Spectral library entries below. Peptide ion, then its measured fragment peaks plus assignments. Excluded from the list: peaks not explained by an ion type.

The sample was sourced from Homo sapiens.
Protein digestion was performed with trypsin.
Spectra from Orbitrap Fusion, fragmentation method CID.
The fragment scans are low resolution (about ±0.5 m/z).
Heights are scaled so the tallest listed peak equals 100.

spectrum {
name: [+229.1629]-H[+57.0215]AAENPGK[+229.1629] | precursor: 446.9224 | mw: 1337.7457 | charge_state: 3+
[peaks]
m/z 265.7 (I 62) (y3^2)
m/z 283.7 (I 23) (b3^2)
m/z 322.8 (I 15) (y4^2)
m/z 348.3 (I 21) (b4^2)
m/z 376.3 (I 11) (y1)
m/z 405.3 (I 71) (b5^2)
m/z 433.3 (I 21) (y2)
m/z 434.3 (I 4) (y2 13C)
m/z 441.2 (I 100) (p-H2O^3)
m/z 453.8 (I 4) (b6^2)
m/z 530.4 (I 47) (y3)
m/z 531.3 (I 11) (y3 13C)
m/z 566.4 (I 5) (b3)
m/z 644.4 (I 8) (y4)
m/z 695.4 (I 10) (b4)
m/z 696.4 (I 4) (b4 13C)
m/z 809.4 (I 20) (b5)
m/z 810.5 (I 4) (b5 13C)
}
Estimated probability: 90%